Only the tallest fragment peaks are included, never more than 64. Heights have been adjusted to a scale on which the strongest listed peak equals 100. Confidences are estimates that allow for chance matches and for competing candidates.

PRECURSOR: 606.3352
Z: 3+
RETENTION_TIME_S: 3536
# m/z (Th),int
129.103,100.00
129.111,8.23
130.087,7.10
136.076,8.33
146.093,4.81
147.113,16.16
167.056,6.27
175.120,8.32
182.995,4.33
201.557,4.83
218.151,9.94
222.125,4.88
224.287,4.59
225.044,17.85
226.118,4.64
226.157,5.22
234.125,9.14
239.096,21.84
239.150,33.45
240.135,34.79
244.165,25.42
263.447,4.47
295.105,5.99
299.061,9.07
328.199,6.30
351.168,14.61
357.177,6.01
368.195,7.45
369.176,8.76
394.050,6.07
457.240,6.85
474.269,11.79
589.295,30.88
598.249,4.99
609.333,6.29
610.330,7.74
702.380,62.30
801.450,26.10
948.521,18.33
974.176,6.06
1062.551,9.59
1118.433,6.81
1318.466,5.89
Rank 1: QKEIQKNFVLDQQAK
Estimated confidence: 99%
Elemental formula: C80H133N23O25
Calculated monoisotopic mass: 1815.9843 Da
Precursor mass error: -0.3 ppm
Matched intensity: 67%
Cleavages seen: 8 of 14
Taxon: Leishmania tarentolae
Precursor neutral mass: 1815.984 Da
Ions assigned: 129.103 = y1-H2O; 130.087 = y1-NH3; 147.113 = y1; 218.151 = y2; 239.150 = b2-H2O; 240.135 = b2-NH3; 328.199 = y3-H2O; 357.177 = LDQ internal; 368.195 = b3-H2O; 369.176 = b3-NH3; 457.240 = y4-NH3; 474.269 = y4; 589.295 = y5; 609.333 = b5-H2O; 610.330 = b5-NH3; 702.380 = y6; 801.450 = y7; 948.521 = y8; 1062.551 = y9

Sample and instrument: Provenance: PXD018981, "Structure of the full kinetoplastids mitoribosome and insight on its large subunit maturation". Organisms in this study: Leishmania tarentolae and Trypanosoma cruzi cruzi. Digest: trypsin. Spectra were acquired on Q Exactive.